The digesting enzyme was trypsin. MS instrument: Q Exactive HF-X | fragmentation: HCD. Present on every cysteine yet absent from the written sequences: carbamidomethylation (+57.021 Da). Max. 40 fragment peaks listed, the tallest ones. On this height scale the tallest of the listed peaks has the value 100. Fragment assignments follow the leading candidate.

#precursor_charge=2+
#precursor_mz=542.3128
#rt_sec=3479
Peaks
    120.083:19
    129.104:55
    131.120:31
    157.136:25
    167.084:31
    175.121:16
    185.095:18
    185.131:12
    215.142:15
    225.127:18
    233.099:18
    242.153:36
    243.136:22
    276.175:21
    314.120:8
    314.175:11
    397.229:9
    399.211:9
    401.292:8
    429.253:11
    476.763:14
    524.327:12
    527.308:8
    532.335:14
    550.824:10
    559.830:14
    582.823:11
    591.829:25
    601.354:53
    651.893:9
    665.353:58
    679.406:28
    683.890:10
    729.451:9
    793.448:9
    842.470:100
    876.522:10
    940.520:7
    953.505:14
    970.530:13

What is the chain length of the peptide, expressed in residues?
It contains 8 residues.

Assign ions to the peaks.
175.121	y_1
401.292	y_3
532.335	y_4
679.406	y_5
842.470	y_6
970.530	y_7
242.153	b_2
953.505	y_7-17
225.127	b_2-17
120.083	F immonium

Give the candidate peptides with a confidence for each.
{"IQYFMLLR": "99%"}

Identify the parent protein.
Mga helix-turn-helix domain-containing protein (CNY62_07820, A0A1D2LYV6, Brochothrix thermosphacta), residues 386 to 393; it is shared, with other genes numbering 1.

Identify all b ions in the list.
b2.

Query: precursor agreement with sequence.
Calculated m/z 542.3046 implies an error of +15.1 ppm.